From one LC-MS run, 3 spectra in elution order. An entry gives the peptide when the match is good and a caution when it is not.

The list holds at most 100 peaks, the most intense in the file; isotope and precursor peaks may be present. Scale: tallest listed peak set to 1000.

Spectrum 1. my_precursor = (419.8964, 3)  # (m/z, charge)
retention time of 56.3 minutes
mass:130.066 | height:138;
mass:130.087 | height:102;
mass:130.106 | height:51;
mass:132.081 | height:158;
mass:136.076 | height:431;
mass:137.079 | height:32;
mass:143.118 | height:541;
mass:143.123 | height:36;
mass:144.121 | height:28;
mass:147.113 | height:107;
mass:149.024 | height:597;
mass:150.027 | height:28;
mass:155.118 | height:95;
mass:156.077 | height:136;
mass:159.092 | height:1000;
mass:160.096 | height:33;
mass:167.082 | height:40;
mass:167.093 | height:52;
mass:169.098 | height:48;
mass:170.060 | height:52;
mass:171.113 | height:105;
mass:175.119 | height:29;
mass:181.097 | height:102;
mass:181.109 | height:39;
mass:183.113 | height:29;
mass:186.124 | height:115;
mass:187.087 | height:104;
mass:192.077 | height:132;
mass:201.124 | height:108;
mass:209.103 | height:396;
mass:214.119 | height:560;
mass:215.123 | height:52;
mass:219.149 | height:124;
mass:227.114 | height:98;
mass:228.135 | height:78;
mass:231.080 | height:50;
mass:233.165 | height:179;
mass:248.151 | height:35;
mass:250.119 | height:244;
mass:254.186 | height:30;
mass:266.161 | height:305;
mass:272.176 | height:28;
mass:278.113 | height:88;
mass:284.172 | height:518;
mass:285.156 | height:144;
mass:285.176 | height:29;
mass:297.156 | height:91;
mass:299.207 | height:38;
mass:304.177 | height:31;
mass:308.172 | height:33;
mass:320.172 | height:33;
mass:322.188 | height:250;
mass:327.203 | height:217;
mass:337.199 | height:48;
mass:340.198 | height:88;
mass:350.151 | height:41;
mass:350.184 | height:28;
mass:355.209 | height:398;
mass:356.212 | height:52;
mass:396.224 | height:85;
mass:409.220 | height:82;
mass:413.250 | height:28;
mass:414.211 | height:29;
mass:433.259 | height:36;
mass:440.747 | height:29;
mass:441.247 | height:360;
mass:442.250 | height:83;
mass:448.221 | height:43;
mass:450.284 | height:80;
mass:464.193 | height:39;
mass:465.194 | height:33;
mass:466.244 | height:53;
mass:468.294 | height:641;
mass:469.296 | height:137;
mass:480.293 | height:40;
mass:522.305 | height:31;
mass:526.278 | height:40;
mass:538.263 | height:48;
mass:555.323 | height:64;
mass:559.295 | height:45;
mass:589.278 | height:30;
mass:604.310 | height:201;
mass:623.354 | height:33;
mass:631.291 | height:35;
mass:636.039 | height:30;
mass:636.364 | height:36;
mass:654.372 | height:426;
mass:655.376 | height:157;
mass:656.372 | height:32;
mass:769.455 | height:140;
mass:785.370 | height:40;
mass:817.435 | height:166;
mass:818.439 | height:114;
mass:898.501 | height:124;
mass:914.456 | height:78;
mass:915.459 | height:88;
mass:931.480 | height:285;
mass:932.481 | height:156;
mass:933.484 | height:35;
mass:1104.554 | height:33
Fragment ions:
147.113	y1
284.172	y2
355.209	y3
468.294	y4
654.372	y5
817.435	y6
409.220	y6++
931.480	y7
466.244	y7++
214.119	b2
327.203	b3
441.247	b4
604.310	b5
130.087	y1-NH3
266.161	y2-H2O
337.199	y3-H2O
450.284	y4-H2O
914.456	y7-NH3
186.124	a2
299.207	a3
413.250	a4
143.118	internal-GI-CO
171.113	internal-GI
181.109	internal-AH-CO
209.103	internal-AH
228.135	internal-IN
250.119	internal-NY-CO
278.113	internal-NY
285.156	internal-GIN
322.188	internal-LAH
350.151	internal-YW
448.221	internal-GINY
464.193	internal-NYW
136.076	imm. Y
159.092	imm. W
137.079	imm. Y M+1
144.121	internal-GI-CO M+1
160.096	imm. W M+1
215.123	b2 M+1
285.176	y2 M+1
356.212	y3 M+1
442.250	b4 M+1
469.296	y4 M+1
655.376	y5 M+1
818.439	y6 M+1
915.459	y7-NH3 M+1
932.481	y7 M+1
933.484	y7 M+2
Call: (+57.02)-VGINYWLAHK, fair

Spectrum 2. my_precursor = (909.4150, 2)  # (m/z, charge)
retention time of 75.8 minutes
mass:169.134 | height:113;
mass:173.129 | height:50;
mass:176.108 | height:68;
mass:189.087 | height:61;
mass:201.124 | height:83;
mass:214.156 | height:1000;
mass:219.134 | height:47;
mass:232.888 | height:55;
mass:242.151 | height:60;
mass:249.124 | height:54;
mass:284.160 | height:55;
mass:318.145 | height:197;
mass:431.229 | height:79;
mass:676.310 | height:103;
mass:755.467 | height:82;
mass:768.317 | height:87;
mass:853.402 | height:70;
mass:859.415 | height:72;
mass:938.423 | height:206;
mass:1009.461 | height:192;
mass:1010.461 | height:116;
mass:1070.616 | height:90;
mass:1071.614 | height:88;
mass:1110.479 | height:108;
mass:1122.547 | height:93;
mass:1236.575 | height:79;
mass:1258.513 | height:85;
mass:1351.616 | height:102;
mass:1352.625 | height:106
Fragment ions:
219.134	y2
242.151	b2
938.423	b8
1009.461	b9
1122.547	b10
1351.616	b12
676.310	b12++
201.124	y2-H2O
214.156	a2
189.087	internal-TS
1010.461	b9 M+1
1352.625	b12 M+1
Call: (+57.02)-AISDELDHALNDM(+15.99)TSI, speculative

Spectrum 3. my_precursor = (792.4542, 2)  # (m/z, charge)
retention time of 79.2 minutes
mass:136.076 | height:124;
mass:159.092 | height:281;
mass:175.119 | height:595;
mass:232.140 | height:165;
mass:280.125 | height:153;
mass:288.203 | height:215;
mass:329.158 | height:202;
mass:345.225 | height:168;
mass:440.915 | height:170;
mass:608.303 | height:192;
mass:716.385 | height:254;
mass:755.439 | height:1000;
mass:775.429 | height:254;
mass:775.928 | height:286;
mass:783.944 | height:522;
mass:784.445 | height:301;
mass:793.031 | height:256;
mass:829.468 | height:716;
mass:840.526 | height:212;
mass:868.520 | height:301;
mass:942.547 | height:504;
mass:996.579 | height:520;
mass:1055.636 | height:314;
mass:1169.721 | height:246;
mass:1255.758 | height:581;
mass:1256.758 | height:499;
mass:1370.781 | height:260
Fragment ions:
175.119	y1
288.203	y2
716.385	y5
829.468	y6
942.547	y7
1055.636	y8
1255.758	y10
1370.781	y11
329.158	b2
755.439	b6
868.520	b7
996.579	b8
840.526	a7
783.944	prec-NH3++
159.092	imm. W
784.445	prec-NH3++ M+1
1256.758	y10 M+1
Call: (+57.02)-RDSLLIIQWNIR, good

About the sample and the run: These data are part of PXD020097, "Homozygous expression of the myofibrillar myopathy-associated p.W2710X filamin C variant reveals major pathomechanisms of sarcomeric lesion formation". The material is from Mus musculus. The sample: material: soleus muscle fiber sarcoplasm, laser-microdissected; extract: tryptic digest. Proteolysis was carried out with trypsin. The mass spectrometer was Q Exactive.